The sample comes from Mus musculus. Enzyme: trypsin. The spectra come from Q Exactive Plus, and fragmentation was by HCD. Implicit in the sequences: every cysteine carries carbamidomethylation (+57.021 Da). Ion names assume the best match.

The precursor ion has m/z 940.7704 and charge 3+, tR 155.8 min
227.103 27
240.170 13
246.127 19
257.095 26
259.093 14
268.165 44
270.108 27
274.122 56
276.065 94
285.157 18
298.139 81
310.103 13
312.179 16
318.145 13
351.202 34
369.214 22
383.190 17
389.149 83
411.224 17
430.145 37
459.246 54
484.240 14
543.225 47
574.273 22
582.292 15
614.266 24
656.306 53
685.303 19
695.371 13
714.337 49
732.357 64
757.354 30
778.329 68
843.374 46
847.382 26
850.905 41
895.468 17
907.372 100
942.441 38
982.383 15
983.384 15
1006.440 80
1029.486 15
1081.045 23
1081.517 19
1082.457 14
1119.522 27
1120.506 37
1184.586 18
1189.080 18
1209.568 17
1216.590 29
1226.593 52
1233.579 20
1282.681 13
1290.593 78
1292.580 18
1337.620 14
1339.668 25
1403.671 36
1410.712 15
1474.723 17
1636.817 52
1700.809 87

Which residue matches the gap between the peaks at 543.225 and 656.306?
Gap 113.081: leucine or isoleucine (L/I), residue mass 113.084.

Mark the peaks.
312.179: y2+ +HR
459.246: y3+ +F
574.273: y4+ +D
778.329: y6+ +GM[Oxidation]
907.372: y7+ +E
1006.440: y8+ +V
1119.522: y9+ +L
1233.579: y10+ +N
1290.593: y11+ +G
1403.671: y12+ +L
1474.723: y13+ +A
1700.809: y15+ +PE
850.905: y15++
1216.590: y22++
274.122: b2+ +IC
389.149: b3+ +D
543.225: b5+ +PG
656.306: b6+ +L
757.354: b7+ +T
1120.506: b10+ +SFE
843.374: y7-CH4SO+
942.441: y8-CH4SO+
1226.593: y11-CH4SO+
1339.668: y12-CH4SO+
1410.712: y13-CH4SO+
1636.817: y15-CH4SO+
1184.586: y22-CH4SO++
246.127: a2+
227.103: int. EP
268.165: int. PGL
270.108: int. DPG
276.065: int. CD
285.157: int. LGN
298.139: int. PEA
369.214: int. PGLT
383.190: int. DPGL
411.224: int. PEAL
582.292: int. PEALGN

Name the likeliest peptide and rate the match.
{"ICDPGLTSFEPEALGNLVEGM[Oxidation]DFHR": 0.99}

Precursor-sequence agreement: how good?
With a calculated m/z of 940.7704, the error comes to 0.0 ppm.

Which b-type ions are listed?
b2, b3, b5, b6, b7 and b10.